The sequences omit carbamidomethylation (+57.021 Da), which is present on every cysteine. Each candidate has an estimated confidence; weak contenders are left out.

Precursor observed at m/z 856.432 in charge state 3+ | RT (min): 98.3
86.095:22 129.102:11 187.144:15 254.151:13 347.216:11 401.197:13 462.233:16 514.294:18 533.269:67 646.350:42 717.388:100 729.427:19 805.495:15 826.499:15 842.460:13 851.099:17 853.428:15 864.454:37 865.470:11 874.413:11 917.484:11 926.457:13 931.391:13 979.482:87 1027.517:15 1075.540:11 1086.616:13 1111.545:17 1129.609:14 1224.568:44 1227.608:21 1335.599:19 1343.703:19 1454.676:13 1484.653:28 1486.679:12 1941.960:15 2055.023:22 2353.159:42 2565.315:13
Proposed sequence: LTGELLNTLKMENMDFAIADATR 99%
Modified residues: none
Elemental formula: C110H183N29O37S2
Calculated monoisotopic mass: 2566.2771 Da
Bonds covered: 13 of 22
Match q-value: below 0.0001
Measured neutral mass: 2566.274 Da
Annotation: imm L/I 86.10, a2 187.14, b3-H2O 254.15, b4 401.20, y4 462.23, b5 514.29, y5 533.27, y6 646.35, y7 717.39, b8 842.46, y8 864.45, y9 979.48, y18^2 1027.52, y19-NH3^2 1075.54, y11 1224.57, y22^2 1227.61, y12-H2O 1335.60, b12 1343.70, y13 1484.65, y21 2353.16

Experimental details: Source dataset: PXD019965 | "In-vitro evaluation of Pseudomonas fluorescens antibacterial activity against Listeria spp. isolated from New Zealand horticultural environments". The biological material was derived from Pseudomonas fluorescens. Conditions of this sample: material: cells; medium: BHI broth; time: 24 h growth; extract: whole-cell lysate, tryptic digest. Peptides were generated by digestion with trypsin. Mass spectrometer: TripleTOF 6600.